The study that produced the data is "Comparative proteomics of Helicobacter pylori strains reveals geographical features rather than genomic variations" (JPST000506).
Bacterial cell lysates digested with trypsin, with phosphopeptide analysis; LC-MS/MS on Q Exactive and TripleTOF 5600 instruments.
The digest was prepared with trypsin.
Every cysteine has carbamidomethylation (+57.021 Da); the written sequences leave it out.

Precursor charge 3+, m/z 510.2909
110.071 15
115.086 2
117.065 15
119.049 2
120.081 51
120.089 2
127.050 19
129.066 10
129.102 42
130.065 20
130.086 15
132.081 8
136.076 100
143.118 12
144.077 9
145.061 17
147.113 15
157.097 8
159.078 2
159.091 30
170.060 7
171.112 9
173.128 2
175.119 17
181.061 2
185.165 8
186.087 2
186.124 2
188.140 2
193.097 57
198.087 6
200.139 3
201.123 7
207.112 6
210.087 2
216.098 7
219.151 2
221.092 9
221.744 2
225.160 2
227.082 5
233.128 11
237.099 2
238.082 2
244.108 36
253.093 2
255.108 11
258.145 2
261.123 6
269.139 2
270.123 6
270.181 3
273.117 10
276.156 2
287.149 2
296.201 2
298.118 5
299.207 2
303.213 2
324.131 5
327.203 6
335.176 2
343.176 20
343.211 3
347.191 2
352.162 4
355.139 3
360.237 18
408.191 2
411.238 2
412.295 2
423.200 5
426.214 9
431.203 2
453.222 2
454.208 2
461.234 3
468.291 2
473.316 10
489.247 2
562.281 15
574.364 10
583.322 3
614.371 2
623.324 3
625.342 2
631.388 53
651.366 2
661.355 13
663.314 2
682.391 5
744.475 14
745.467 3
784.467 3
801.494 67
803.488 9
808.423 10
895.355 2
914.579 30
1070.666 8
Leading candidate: GSQWGVIGLGTIGKR (0.99)
Chemical formula: C68H113N21O19; Monoisotopic mass: 1527.8522 Da; Precursor error: -0.8 ppm; Cleavages seen: 12 of 14; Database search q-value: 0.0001; Measured neutral mass: 1527.851 Da
Peak labels:
175.119 → y1
303.213 → y2
360.237 → y3
473.316 → y4
574.364 → y5
631.388 → y6
744.475 → y7
801.494 → y8
914.579 → y9
1070.666 → y11
145.061 → b2
273.117 → b3
343.211 → y3-NH3
784.467 → y8-NH3
127.050 → b2-H2O
255.108 → b3-H2O
117.065 → a2
270.181 → int GVI
299.207 → int IGK
327.203 → int GVIG
343.176 → int WGV
159.091 → imm W